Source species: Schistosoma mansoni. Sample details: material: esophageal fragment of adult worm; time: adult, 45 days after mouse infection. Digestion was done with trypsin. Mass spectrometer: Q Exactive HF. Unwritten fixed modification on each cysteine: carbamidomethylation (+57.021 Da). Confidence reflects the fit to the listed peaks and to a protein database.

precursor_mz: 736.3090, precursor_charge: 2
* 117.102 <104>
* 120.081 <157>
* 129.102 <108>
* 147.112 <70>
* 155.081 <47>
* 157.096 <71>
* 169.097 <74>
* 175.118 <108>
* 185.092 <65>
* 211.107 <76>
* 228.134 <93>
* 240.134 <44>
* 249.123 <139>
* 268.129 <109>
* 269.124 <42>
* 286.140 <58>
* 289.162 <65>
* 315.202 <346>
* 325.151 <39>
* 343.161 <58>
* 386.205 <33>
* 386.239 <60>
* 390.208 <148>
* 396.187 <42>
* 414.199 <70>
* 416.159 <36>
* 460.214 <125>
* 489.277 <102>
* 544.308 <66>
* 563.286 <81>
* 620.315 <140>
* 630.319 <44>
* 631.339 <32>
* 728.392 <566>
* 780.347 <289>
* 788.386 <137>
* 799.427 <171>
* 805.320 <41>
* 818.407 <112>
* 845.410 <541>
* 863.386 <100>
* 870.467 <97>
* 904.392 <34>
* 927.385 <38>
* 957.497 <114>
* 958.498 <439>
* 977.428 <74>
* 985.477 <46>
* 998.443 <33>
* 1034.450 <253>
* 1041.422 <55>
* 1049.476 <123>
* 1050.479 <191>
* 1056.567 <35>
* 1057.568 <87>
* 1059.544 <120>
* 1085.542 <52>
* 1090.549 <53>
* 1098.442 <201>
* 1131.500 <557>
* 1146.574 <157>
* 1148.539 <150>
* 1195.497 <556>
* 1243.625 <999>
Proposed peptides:
1. FEPGNM(ox)CMVTGGR, very high, 99%
PTMs: oxidation on M6
Formula: C59H94N18O20S3
Calculated mass: 1470.6054 Da
Cleavages seen: 10 of 12
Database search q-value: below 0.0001
Neutral mass: 1470.603 Da
Stretches of unproven order: F1-E2
Fragment matches: 175.118 y1 +R | 289.162 y3 +GG | 390.208 y4 +T | 489.277 y5 +V | 620.315 y6 +M | 780.347 y7 +C | 927.385 y8 +M(ox) | 1041.422 y9 +N | 1098.442 y10 +G | 1195.497 y11 +P | 863.386 y8-CH4SO | 977.428 y9-CH4SO | 1034.450 y10-CH4SO | 1131.500 y11-CH4SO | 249.123 a2 | 269.124 PGN internal | 416.159 PGNM(ox) internal | 120.081 immonium F
Probably co-isolated: KLSSM(ox)PSACAVVSAAPSSAAPAK (3+), giving 147.112 y1 | 315.202 y3 | 386.239 y4 | 544.308 y6 | 563.286 b5 | 631.339 y7 | 728.392 y8 | 799.427 y9 | 818.407 b8 | 870.467 y10 | 957.497 y11 | 1049.476 b10 | 1056.567 y12 | 1148.539 b11